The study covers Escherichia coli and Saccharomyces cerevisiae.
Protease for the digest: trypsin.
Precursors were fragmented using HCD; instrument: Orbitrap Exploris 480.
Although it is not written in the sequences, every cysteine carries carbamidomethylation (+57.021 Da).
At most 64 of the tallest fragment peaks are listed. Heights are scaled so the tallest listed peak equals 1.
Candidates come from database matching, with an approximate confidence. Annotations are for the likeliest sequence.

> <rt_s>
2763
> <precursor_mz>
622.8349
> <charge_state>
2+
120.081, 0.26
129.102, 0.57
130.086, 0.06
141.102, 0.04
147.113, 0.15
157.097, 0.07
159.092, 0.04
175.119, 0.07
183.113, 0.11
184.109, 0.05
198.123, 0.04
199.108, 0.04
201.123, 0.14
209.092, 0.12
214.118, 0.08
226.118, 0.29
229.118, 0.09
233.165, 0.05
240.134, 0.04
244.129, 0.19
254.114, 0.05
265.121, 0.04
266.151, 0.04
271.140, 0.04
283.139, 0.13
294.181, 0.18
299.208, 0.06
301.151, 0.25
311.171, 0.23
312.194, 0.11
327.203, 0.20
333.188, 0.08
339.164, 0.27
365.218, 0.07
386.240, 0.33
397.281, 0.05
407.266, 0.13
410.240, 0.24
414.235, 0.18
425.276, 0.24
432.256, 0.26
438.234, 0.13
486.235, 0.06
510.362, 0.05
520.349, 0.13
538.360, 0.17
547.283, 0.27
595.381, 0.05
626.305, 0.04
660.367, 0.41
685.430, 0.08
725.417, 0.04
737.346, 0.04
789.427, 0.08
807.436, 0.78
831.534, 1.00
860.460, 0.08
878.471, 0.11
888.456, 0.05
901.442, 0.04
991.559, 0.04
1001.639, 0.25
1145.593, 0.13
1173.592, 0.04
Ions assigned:
| m/z | ion |
|---|---|
| 807.436 | y7+ |
| 129.102 | a2+ |
| 660.367 | y6+ |
| 226.118 | a3+ |
| 547.283 | y5+ |
| 339.164 | internal GN(-17.03)LA |
| 120.081 | immonium F |
| 432.256 | y4+ |
| 410.240 | a5+ |
| 438.234 | b5+ |
| 1145.593 | y11+ |
| 878.471 | y8+ |
| 333.188 | y3+ |
| 860.460 | y8-H2O+ |
| 789.427 | y7-H2O+ |
| 157.097 | b2+ |
| 175.119 | y1+ |
| 254.114 | b3+ |
| 991.559 | y9+ |
Proposed peptide: VGN(-17.03)LAFLDVTGR
Est. probability: 75%
Neutral mass: 1243.655 Da